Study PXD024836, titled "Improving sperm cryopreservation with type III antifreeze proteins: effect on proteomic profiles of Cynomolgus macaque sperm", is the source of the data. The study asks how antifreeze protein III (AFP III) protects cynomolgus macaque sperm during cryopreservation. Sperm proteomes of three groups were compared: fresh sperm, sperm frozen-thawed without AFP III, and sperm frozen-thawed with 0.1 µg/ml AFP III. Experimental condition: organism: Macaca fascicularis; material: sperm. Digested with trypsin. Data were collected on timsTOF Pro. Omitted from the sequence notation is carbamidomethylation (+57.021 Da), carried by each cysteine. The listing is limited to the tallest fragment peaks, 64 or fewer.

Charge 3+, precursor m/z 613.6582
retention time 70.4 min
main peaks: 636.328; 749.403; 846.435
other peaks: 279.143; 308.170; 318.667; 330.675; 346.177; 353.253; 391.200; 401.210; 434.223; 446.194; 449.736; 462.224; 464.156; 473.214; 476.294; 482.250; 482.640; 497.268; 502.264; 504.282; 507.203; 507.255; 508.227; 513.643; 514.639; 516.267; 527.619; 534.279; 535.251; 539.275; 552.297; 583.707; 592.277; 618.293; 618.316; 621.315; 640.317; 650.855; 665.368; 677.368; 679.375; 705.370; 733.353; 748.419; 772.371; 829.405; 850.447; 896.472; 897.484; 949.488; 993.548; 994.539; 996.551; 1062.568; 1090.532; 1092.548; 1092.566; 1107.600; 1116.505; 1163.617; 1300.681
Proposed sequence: [Acetyl]-VSNPVHGLPFLPGTSFK [probable, 90%]
Mods: acetylation on the N-terminus | Precursor mass error: -10.8 ppm | Matched intensity: 50% | Cleavages seen: 9 of 16 | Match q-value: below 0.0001 | Residues whose order the peaks leave open: V1-V5, T14-K17
Fragment ions: 308.17 internal HGL; 318.67 y6^2; 391.20 internal PVHG; 482.25 y4; 497.27 y9^2; 539.28 b5; 618.32 y6-18; 636.33 y6; 650.86 b12^2; 733.35 b7; 749.40 y7; 829.41 b8-17; 846.44 b8; 896.47 y8; 1163.62 y11; 1300.68 b12